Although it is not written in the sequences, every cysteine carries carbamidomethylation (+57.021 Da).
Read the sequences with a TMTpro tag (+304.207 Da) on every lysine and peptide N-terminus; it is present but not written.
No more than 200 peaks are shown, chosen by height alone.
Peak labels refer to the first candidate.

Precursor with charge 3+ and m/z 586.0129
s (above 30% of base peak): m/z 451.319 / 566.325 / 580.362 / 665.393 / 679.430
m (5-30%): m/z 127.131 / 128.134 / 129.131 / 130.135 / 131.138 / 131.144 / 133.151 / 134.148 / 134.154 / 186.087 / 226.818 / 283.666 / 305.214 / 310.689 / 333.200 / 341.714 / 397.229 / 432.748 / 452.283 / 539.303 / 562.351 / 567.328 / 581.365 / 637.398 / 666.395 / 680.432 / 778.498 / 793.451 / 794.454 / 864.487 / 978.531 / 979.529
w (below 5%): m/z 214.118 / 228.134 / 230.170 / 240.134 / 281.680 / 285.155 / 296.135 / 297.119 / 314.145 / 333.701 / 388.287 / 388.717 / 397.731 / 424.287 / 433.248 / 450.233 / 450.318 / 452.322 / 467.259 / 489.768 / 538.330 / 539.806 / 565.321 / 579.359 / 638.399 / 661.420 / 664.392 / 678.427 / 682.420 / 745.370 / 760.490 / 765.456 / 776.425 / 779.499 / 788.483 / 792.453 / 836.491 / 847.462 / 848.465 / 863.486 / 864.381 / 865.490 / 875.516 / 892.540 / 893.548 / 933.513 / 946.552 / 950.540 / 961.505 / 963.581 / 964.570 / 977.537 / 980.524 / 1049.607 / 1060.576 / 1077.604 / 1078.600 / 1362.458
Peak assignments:
mz,ion
451.319,y1
580.362,y2
679.430,y3
778.498,y4
892.540,y5
963.581,y6
452.283,b1
566.325,b2
665.393,b3
793.451,b4
864.487,b5
978.531,b6
1077.604,b7
562.351,y2-18
281.680,y2-18^2
661.420,y3-18
760.490,y4-18
875.516,y5-17
946.552,y6-17
776.425,b4-17
847.462,b5-17
961.505,b6-17
1060.576,b7-17
424.287,a1
538.330,a2
637.398,a3
765.456,a4
836.491,a5
950.540,a6
1049.607,a7
186.087,internal AN
214.118,internal NV
228.134,internal VQ
285.155,internal ANV
314.145,internal QAN
305.214,cleaved tag
127.131,reporter
128.134,reporter
129.131,reporter
130.135,reporter
131.138,reporter
131.144,reporter
133.151,reporter
134.148,reporter
134.154,reporter
452.322,y1+i
567.328,b2+i
581.365,y2+i
638.399,a3+i
666.395,b3+i
680.432,y3+i
779.499,y4+i
794.454,b4+i
848.465,b5-17+i
865.490,b5+i
893.548,y5+i
979.529,b6+i
980.524,b6+2i
1078.600,b7+i
First choice: FNVQANVVEK (confident)
Modified residues: only the fixed ones; Intensity explained: 78%; Bond coverage: 9 of 9; Protein: CDP-diacylglycerol--serine O-phosphatidyltransferase (pssA, Q6MQI3); Species: Bdellovibrio bacteriovorus; Order taken from the database: none

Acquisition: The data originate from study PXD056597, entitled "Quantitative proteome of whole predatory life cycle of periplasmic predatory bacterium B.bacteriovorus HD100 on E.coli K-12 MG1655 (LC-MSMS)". The biological material was derived from Bdellovibrio bacteriovorus HD100. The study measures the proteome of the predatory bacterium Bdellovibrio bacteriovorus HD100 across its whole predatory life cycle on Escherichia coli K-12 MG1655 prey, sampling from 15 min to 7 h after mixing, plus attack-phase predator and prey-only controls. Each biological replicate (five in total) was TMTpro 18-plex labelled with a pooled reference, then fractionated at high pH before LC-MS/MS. Experimental condition: strain: HD100 and K-12 MG1655; material: cell pellet; genotype: wild type; medium: Ca/HEPES buffer. The peptides result from digestion with trypsin. Which instrument? Orbitrap Fusion Lumos.